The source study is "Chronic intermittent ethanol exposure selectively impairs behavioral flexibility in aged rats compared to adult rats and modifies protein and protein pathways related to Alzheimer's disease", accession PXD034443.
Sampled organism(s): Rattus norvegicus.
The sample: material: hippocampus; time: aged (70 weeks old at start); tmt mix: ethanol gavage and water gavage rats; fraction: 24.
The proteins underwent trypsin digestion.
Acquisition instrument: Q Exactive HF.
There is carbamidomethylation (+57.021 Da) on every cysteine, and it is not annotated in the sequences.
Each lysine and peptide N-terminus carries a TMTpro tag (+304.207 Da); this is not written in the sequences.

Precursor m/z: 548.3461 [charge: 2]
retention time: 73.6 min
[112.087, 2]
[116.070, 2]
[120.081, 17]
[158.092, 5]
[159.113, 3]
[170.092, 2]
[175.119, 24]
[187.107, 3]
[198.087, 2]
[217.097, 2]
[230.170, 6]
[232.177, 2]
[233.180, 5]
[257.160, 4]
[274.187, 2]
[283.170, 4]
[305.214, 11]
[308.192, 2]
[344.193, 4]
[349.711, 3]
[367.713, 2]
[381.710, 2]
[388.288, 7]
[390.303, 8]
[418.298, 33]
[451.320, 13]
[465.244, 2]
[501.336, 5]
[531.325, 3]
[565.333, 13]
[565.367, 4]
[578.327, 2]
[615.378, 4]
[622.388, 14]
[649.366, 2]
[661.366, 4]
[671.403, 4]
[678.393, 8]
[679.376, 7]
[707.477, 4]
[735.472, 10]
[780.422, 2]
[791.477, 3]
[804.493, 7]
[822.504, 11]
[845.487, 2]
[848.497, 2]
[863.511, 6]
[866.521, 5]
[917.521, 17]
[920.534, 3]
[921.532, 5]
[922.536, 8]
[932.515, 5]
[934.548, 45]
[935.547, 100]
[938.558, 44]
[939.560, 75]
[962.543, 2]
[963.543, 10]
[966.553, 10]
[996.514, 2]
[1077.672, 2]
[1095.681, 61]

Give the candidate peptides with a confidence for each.
LFGLSVR 99%

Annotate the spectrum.
112.087 [immonium R-NH3], 120.081 [immonium F], 158.092 [y1-NH3], 175.119 [y1], 257.160 [y2-NH3], 274.187 [y2], 305.214 [cleaved tag], 344.193 [y3-NH3], 390.303 [a1], 418.298 [b1], 531.325 [y5], 565.367 [b2], 622.388 [b3], 661.366 [y6-NH3], 678.393 [y6], 707.477 [a4], 735.472 [b4], 804.493 [b5-H2O], 822.504 [b5], 1095.681 [p]

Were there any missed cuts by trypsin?
No, none.

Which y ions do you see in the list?
y1, y2, y5 and y6.

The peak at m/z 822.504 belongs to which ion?
m/z 822.504 is due to b5, that is, the first 5 residues (LFGLS), charge 1+.